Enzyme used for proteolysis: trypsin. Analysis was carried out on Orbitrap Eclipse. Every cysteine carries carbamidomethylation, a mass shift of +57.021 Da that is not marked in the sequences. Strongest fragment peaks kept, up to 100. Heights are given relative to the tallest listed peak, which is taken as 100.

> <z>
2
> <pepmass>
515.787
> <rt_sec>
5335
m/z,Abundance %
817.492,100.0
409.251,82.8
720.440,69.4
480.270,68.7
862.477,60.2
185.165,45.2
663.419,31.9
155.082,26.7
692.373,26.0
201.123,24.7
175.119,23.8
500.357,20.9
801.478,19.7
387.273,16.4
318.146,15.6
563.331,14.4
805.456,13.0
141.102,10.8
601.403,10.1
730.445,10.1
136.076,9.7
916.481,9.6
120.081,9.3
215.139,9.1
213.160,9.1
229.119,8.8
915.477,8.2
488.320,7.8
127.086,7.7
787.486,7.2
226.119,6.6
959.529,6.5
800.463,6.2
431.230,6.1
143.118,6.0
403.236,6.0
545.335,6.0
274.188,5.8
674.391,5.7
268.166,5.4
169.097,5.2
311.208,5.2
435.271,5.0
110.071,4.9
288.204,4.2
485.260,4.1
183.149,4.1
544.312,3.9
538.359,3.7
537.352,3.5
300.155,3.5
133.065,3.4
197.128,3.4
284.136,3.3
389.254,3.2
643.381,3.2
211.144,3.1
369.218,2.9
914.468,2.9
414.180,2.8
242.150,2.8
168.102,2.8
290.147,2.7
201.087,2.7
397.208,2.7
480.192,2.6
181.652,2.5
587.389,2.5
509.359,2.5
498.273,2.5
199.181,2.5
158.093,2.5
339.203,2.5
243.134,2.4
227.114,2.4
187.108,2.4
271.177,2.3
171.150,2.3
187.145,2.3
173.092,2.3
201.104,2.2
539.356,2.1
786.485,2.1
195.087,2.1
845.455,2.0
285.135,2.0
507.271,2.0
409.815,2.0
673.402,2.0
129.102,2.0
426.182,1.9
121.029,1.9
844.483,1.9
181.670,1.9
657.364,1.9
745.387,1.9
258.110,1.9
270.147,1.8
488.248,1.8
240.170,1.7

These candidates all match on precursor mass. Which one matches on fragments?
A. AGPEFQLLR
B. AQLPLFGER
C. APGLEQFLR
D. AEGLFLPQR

C, peptide APGLEQFLR. b and y ions matched to peaks: 7 for A, 3 for B, 13 for C and 5 for D.

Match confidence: confident, 99%
What each peak is: imm F at 120.08, a2 at 141.10, y1-NH3 at 158.09, b2 at 169.10, y1 at 175.12, b3 at 226.12, int. PGL at 268.17, y2-NH3 at 271.18, y2 at 288.20, int. GLE at 300.16, a4 at 311.21, b4 at 339.20, int. PGLE at 397.21, y6++ at 403.24, y3 at 435.27, y8++ at 480.27, p-NH3++ at 507.27, y4 at 563.33, y5 at 692.37, y6 at 805.46, y7-NH3 at 845.46, y7 at 862.48, y8 at 959.53
Apparently also in the isolation window: VLPGYILVR (2+), giving b2 at 213.16, y2 at 274.19, y3 at 387.27, y4 at 500.36, b6 at 643.38, y5 at 663.42, y6 at 720.44, y7 at 817.49